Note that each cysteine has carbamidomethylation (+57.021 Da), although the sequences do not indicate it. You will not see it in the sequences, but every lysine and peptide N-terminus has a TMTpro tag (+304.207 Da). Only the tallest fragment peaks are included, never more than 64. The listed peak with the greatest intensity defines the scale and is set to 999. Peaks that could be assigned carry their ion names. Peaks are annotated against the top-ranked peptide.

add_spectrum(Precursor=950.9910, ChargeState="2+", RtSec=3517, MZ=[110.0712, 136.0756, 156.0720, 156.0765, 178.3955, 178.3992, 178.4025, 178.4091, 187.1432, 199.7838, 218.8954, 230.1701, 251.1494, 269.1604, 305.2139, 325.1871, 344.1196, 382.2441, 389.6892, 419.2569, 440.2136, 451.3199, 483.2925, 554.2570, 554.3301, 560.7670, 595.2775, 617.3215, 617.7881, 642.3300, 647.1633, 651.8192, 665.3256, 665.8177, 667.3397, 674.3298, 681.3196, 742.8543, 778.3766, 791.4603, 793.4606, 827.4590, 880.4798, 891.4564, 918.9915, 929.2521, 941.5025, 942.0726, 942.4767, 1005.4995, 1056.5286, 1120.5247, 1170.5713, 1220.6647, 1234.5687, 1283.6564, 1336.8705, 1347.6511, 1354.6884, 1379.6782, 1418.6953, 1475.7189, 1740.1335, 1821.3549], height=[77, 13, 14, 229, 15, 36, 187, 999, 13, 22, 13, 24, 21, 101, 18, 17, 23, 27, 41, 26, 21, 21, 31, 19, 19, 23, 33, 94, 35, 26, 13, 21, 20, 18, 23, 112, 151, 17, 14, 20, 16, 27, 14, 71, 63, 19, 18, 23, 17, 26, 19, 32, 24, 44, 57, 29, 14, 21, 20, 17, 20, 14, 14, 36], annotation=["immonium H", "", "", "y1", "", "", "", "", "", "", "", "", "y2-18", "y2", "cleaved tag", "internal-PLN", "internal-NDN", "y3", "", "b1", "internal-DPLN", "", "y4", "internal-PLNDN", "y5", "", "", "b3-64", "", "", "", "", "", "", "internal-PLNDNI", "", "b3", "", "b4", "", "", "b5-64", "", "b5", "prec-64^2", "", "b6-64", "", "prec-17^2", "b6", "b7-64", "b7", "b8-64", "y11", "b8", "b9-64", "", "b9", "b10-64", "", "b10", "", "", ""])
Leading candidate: NM(+15.99)DPLNDNIATLLH
Match probability: 99%
Also possible: -
Molecular formula: C75[13C]7H134N20[15N]2O27S; Theoretical neutral mass: 1899.9685 Da; Precursor error: -0.6 ppm; Intensity explained: 42%; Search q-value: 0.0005; Protein match: Myosin-9 (MYH9, P35579); Position in protein: 588-601; Taxon: Homo sapiens

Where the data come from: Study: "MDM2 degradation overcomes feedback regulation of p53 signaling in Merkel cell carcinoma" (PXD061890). The biological source of the sample is Homo sapiens. Digestion: trypsin. Recorded with HCD fragmentation (instrument: Orbitrap Fusion Lumos).